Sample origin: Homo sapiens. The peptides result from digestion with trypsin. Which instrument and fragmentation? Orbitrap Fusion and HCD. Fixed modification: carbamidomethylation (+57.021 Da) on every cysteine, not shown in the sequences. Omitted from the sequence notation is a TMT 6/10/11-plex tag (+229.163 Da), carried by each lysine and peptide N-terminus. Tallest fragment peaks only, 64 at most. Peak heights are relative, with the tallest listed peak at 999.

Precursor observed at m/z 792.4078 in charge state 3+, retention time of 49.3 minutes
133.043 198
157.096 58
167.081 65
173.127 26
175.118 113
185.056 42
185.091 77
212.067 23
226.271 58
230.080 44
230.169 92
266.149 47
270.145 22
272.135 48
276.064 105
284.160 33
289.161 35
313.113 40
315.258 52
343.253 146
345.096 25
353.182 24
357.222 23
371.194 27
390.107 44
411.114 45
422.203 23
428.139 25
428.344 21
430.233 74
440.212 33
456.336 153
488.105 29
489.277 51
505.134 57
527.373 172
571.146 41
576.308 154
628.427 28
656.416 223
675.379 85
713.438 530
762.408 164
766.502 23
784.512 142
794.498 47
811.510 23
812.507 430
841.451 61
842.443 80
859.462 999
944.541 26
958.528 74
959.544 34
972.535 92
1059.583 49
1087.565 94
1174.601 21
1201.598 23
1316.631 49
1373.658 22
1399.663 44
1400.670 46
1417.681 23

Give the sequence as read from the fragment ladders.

The precursor sits at m/z 792.4078 with charge 3+, so the neutral mass is 2374.202 Da.

Beginning at water plus a proton (19.018), read the y ions from the C-terminus:
y1 175.118: +156.100 = R
y2 289.161: +114.043 = N
y4 489.277: +200.116 = a mass that would fit L/I + S, or T + V
y5 576.308: +87.031 = S
y6 675.379: +99.071 = V
y7 762.408: +87.029 = S
y8 859.462: +97.054 = P
y9 958.528: +99.066 = V
y10 1059.583: +101.055 = T
y11 1174.601: +115.018 = D
Delta mass, final y ion to intact peptide (MH+): 1200.61 = an unresolved gap

The b series goes from the N-terminus, and its starting value is a proton (1.007):
b1 343.253: +342.246 = L/I with the terminal +229.16
b2 456.336: +113.083 = L/I
b3 527.373: +71.037 = A
b4 656.416: +129.043 = E
b5 713.438: +57.022 = G
b6 812.507: +99.069 = V
b7 972.535: +160.028 = C(+57.02)
b8 1087.565: +115.030 = D
b9 1201.598: +114.033 = N
b10 1316.631: +115.033 = D
b11 1417.681: +101.050 = T

So far the sequence reads LLAEGVCDNDTVPSVS[200.116]NR, with masses in place of the unread parts. L is written for L/I.

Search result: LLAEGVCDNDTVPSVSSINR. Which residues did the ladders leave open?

200.116 = SI (calculated 200.116)
Peptide mass: 2374.200 Da (calculated).

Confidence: very high
Peak annotations:
- 133.043: Imm-C(cam)
- 157.096: internal GV
- 167.081: internal PS-H2O
- 175.118: y1
- 185.091: internal PS
- 230.169: whole tag
- 266.149: internal VPS-H2O
- 272.135: y2-NH3
- 276.064: internal CD
- 284.160: internal VPS
- 289.161: y2
- 315.258: a1
- 343.253: b1
- 371.194: internal LAEG
- 390.107: internal CDN
- 428.344: a2
- 430.233: y8^2
- 456.336: b2
- 489.277: y4
- 505.134: internal CDND
- 527.373: b3
- 576.308: y5
- 656.416: b4
- 675.379: y6
- 713.438: b5
- 762.408: y7
- 784.512: a6
- 794.498: b6-H2O
- 812.507: b6
- 841.451: y8-H2O
- 859.462: y8
- 944.541: a7
- 958.528: y9
- 972.535: b7
- 1059.583: y10
- 1087.565: b8
- 1174.601: y11
- 1201.598: b9
- 1316.631: b10
- 1399.663: b11-H2O
- 1400.670: b11-H2O M+1
- 1417.681: b11